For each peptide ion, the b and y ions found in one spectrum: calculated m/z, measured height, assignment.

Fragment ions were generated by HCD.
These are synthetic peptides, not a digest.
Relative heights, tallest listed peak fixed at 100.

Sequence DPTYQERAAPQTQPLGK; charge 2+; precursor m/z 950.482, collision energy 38
147.1128 = 6.9 <y(1)>
204.1343 = 67.4 <y(2)>
213.0870 = 6.8 <b(2)>
314.1347 = 14.3 <b(3)>
317.2183 = 21.1 <y(3)>
414.2711 = 100.0 <y(4)>
477.1980 = 1.4 <b(4)>
516.7409 = 4.6 <b(9)^2>
542.3297 = 2.2 <y(5)>
565.2673 = 2.5 <b(10)^2>
605.2566 = 4.0 <b(5)>
629.2966 = 2.9 <b(11)^2>
643.3774 = 4.1 <y(6)>
679.8204 = 2.6 <b(12)^2>
734.2991 = 1.3 <b(6)>
868.4887 = 12.5 <y(8)>
892.9681 = 11.9 <y(16)^2>
939.5258 = 1.1 <y(9)>
961.4374 = 6.3 <b(8)>
1032.4745 = 35.7 <b(9)>
1129.5272 = 2.7 <b(10)>
1166.6641 = 2.6 <y(11)>
1257.5858 = 6.3 <b(11)>
1295.7067 = 2.3 <y(12)>
1358.6335 = 5.4 <b(12)>
1423.7653 = 2.7 <y(13)>
1486.6921 = 12.5 <b(13)>
1586.8285 = 1.0 <y(14)>

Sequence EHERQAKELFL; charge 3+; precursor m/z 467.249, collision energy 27
132.1019 = 100.0 <y(1)>
267.1088 = 19.1 <b(2)>
276.6299 = 3.3 <b(4)^2>
279.1703 = 33.2 <y(2)>
396.1514 = 3.4 <b(3)>
440.2252 = 11.2 <b(7)^2>
502.7980 = 13.8 <y(8)^2>
504.7465 = 41.9 <b(8)^2>
561.2885 = 54.6 <b(9)^2>
567.3193 = 39.9 <y(9)^2>
634.8228 = 78.3 <b(10)^2>
635.8488 = 16.1 <y(10)^2>
751.3482 = 13.7 <b(6)>
1008.4857 = 3.8 <b(8)>

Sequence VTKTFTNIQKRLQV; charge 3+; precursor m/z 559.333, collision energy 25
118.0863 = 4.3 <y(1)>
201.1234 = 27.2 <b(2)>
246.1448 = 19.0 <y(2)>
322.2161 = 1.6 <y(5)^2>
329.2183 = 5.7 <b(3)>
359.2289 = 34.8 <y(3)>
386.2454 = 2.4 <y(6)^2>
396.7162 = 1.9 <b(7)^2>
430.2660 = 5.7 <b(4)>
442.7874 = 3.7 <y(7)^2>
453.2582 = 2.6 <b(8)^2>
499.8089 = 1.8 <y(8)^2>
515.3300 = 4.1 <y(4)>
550.3328 = 9.7 <y(9)^2>
623.8669 = 28.3 <y(10)^2>
643.4250 = 9.8 <y(5)>
659.3855 = 1.8 <b(11)^2>
674.3908 = 100.0 <y(11)^2>
715.9276 = 2.4 <b(12)^2>
738.4383 = 100.0 <y(12)^2>
771.4835 = 11.1 <y(6)>
779.9568 = 4.4 <b(13)^2>
788.9621 = 41.1 <y(13)^2>
792.4250 = 6.3 <b(7)>
905.5091 = 2.0 <b(8)>

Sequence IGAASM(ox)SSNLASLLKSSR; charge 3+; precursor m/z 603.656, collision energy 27
171.1128 = 28.4 <b(2)>
175.1190 = 3.6 <y(1)>
239.1426 = 0.7 <y(4)^2>
242.1499 = 34.5 <b(3)>
262.1510 = 2.4 <y(2)>
295.6847 = 1.6 <y(5)^2>
313.1870 = 13.5 <b(4)>
349.1830 = 8.1 <y(3)>
352.2267 = 1.2 <y(6)^2>
395.7427 = 4.0 <y(7)^2>
400.2191 = 2.2 <b(5)>
431.2613 = 1.9 <y(8)^2>
477.2780 = 11.8 <y(4)>
487.8033 = 2.3 <y(9)^2>
544.8248 = 4.1 <y(10)^2>
547.2545 = 1.6 <b(6)>
588.3408 = 14.4 <y(11)^2>
590.3621 = 10.5 <y(5)>
631.8568 = 49.4 <y(12)^2>
634.2865 = 0.8 <b(7)>
703.4461 = 4.0 <y(6)>
705.3745 = 37.5 <y(13)^2>
721.3185 = 0.5 <b(8)>
748.8905 = 100.0 <y(14)^2>
774.4085 = 1.8 <b(16)^2>
784.4091 = 46.2 <y(15)^2>
790.4781 = 11.5 <y(7)>
819.9276 = 22.6 <y(16)^2>
835.3615 = 4.6 <b(9)>
848.4384 = 74.1 <y(17)^2>
861.5153 = 10.3 <y(8)>
948.4455 = 1.8 <b(10)>
974.5993 = 2.5 <y(9)>
1019.4826 = 1.3 <b(11)>
1088.6422 = 2.3 <y(10)>
1106.5146 = 1.0 <b(12)>
1175.6743 = 1.4 <y(11)>
1219.5988 = 0.9 <b(13)>
1262.7063 = 2.6 <y(12)>

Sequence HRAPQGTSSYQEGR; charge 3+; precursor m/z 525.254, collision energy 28
175.1190 = 3.7 <y(1)>
183.1059 = 1.4 <b(3)^2>
231.6322 = 5.5 <b(4)^2>
232.1404 = 35.6 <y(2)>
245.1244 = 5.0 <y(4)^2>
294.1673 = 21.3 <b(2)>
295.6615 = 81.8 <b(5)^2>
324.1722 = 43.5 <b(6)^2>
326.6561 = 16.8 <y(5)^2>
361.1830 = 32.7 <y(3)>
365.2044 = 14.0 <b(3)>
370.1721 = 8.7 <y(6)^2>
374.6961 = 92.4 <b(7)^2>
413.6881 = 14.1 <y(7)^2>
418.2121 = 55.7 <b(8)^2>
461.7281 = 37.7 <b(9)^2>
464.2120 = 6.8 <y(8)^2>
489.2416 = 75.7 <y(4)>
492.7227 = 3.7 <y(9)^2>
543.2598 = 23.0 <b(10)^2>
590.3157 = 21.6 <b(5)>
605.2784 = 19.3 <y(11)^2>
607.2891 = 20.1 <b(11)^2>
640.7969 = 17.9 <y(12)^2>
647.3372 = 26.4 <b(6)>
652.3049 = 68.8 <y(5)>
671.8104 = 30.2 <b(12)^2>
700.3211 = 3.8 <b(13)^2>
718.8475 = 21.3 <y(13)^2>
739.3369 = 88.3 <y(6)>
748.3849 = 15.2 <b(7)>
826.3690 = 100.0 <y(7)>
835.4169 = 5.1 <b(8)>
922.4490 = 6.9 <b(9)>
927.4166 = 15.3 <y(8)>
984.4381 = 40.3 <y(9)>
1085.5123 = 4.4 <b(10)>
1112.4967 = 2.0 <y(10)>
1209.5494 = 1.3 <y(11)>

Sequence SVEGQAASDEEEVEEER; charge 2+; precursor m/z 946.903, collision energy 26
175.1190 = 9.1 <y(1)>
187.1077 = 24.3 <b(2)>
304.1616 = 13.9 <y(2)>
316.1503 = 15.9 <b(3)>
373.1718 = 7.2 <b(4)>
433.2041 = 22.9 <y(3)>
501.2303 = 18.2 <b(5)>
562.2467 = 45.7 <y(4)>
572.2675 = 32.1 <b(6)>
643.3046 = 18.4 <b(7)>
661.3151 = 19.8 <y(5)>
696.7917 = 2.8 <y(12)^2>
730.3366 = 6.0 <b(8)>
760.8210 = 7.2 <y(13)^2>
789.3317 = 19.0 <y(14)^2>
790.3577 = 19.8 <y(6)>
845.3635 = 15.9 <b(9)>
853.8530 = 42.7 <y(15)^2>
903.3872 = 1.8 <y(16)^2>
919.4003 = 21.5 <y(7)>
974.4061 = 4.1 <b(10)>
1048.4429 = 21.7 <y(8)>
1103.4487 = 4.7 <b(11)>
1163.4698 = 33.7 <y(9)>
1232.4913 = 10.2 <b(12)>
1250.5020 = 100.0 <y(10)>
1321.5391 = 89.6 <y(11)>
1331.5597 = 4.8 <b(13)>
1392.5762 = 64.9 <y(12)>
1460.6023 = 2.5 <b(14)>
1520.6346 = 3.7 <y(13)>
1577.6561 = 10.6 <y(14)>
1589.6449 = 0.5 <b(15)>
1706.6987 = 2.0 <y(15)>

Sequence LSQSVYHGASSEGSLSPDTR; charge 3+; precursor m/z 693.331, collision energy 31
175.1190 = 16.2 <y(1)>
201.1234 = 35.7 <b(2)>
244.6268 = 10.3 <y(4)^2>
276.1666 = 100.0 <y(2)>
329.1819 = 6.4 <b(3)>
391.1936 = 5.7 <y(3)>
488.2463 = 54.2 <y(4)>
575.2784 = 85.0 <y(5)>
623.7886 = 5.4 <b(12)^2>
688.3624 = 30.9 <y(6)>
700.8237 = 15.6 <y(14)^2>
775.3945 = 12.6 <y(7)>
782.3553 = 11.1 <y(15)^2>
815.4046 = 5.4 <b(7)>
831.8895 = 5.9 <y(16)^2>
832.4159 = 61.7 <y(8)>
875.4056 = 23.8 <y(17)^2>
939.4348 = 10.3 <y(18)^2>
943.4632 = 13.6 <b(9)>
961.4585 = 12.5 <y(9)>
982.9509 = 30.8 <y(19)^2>
1030.4952 = 7.9 <b(10)>
1048.4906 = 10.2 <y(10)>
1135.5226 = 12.3 <y(11)>
1206.5597 = 9.3 <y(12)>
1246.5698 = 6.9 <b(12)>
1263.5812 = 20.9 <y(13)>
1390.6233 = 9.4 <b(14)>

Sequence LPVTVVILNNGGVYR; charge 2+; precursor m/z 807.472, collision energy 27
175.1190 = 48.3 <y(1)>
211.1441 = 29.7 <b(2)>
310.2125 = 20.3 <b(3)>
411.2602 = 19.0 <b(4)>
510.3286 = 20.4 <b(5)>
609.3970 = 26.8 <b(6)>
665.3365 = 18.4 <y(6)>
722.4811 = 18.7 <b(7)>
750.9303 = 13.3 <y(14)^2>
779.3795 = 51.8 <y(7)>
892.4636 = 65.9 <y(8)>
1005.5476 = 71.0 <y(9)>
1104.6160 = 100.0 <y(10)>
1203.6844 = 16.6 <y(11)>
1304.7321 = 36.3 <y(12)>
1403.8005 = 21.0 <y(13)>

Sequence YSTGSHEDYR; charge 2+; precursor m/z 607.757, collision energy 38
175.1190 = 9.5 <y(1)>
251.1026 = 6.3 <b(2)>
338.1823 = 100.0 <y(2)>
360.1590 = 14.4 <y(5)^2>
381.6563 = 0.1 <b(7)^2>
403.6750 = 5.1 <y(6)^2>
409.1718 = 0.2 <b(4)>
432.1858 = 7.6 <y(7)^2>
453.2092 = 7.2 <y(3)>
482.7096 = 8.1 <y(8)^2>
496.2038 = 0.1 <b(5)>
526.2256 = 5.8 <y(9)^2>
582.2518 = 11.1 <y(4)>
633.2627 = 0.8 <b(6)>
719.3107 = 9.3 <y(5)>
762.3053 = 1.0 <b(7)>
806.3428 = 6.1 <y(6)>
863.3642 = 14.5 <y(7)>
877.3323 = 2.8 <b(8)>
964.4119 = 11.1 <y(8)>
1051.4440 = 7.9 <y(9)>